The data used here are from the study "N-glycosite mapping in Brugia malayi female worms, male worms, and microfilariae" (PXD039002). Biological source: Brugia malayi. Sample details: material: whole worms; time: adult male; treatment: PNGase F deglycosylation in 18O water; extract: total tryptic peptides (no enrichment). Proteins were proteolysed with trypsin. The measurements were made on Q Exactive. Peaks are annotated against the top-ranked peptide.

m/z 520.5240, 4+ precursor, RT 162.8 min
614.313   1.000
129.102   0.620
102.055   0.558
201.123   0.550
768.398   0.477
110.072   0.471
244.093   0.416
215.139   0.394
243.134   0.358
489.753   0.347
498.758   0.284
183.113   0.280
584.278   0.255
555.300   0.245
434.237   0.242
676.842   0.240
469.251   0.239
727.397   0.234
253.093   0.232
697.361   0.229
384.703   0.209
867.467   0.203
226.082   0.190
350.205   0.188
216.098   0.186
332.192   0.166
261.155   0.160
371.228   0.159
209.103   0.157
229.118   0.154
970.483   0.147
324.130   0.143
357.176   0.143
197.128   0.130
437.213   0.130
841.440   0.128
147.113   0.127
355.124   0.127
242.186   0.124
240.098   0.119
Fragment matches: {"Imm-E": 102.055, "Imm-H": 110.072, "y_1-H2O": 129.102, "y_1": 147.113, "int DI-CO": 201.123, "int HA": 209.103, "int LE-CO": 215.139, "int QD-CO": 216.098, "int DI": 229.118, "b_2": 242.186, "int LE": 243.134, "int QD": 244.093, "int DH": 253.093, "y_2": 261.155, "int DHA": 324.130, "y_3": 332.192, "int QDI": 357.176, "b_3": 371.228, "y_7++": 384.703, "y_8++": 434.237, "int ALDH": 437.213, "y_4": 469.251, "y_9-H2O++": 489.753, "y_9++": 498.758, "y_10++": 555.300, "y_5": 584.278, "b_5": 614.313, "y_12++": 676.842, "y_6": 697.361, "b_6": 727.397, "y_7": 768.398, "b_7": 841.440, "y_8": 867.467, "b_8": 970.483}
Best candidate: KLEQDINELEVALDHANK (very strong, 99%)
Modified residues: none
Calculated mass: 2078.0644 Da
Bonds covered: 15 of 17
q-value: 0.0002
Protein match: BMA-MYO-3 (Bma-myo-3, A0A1P6BIP7)
Protein's organism: Brugia malayi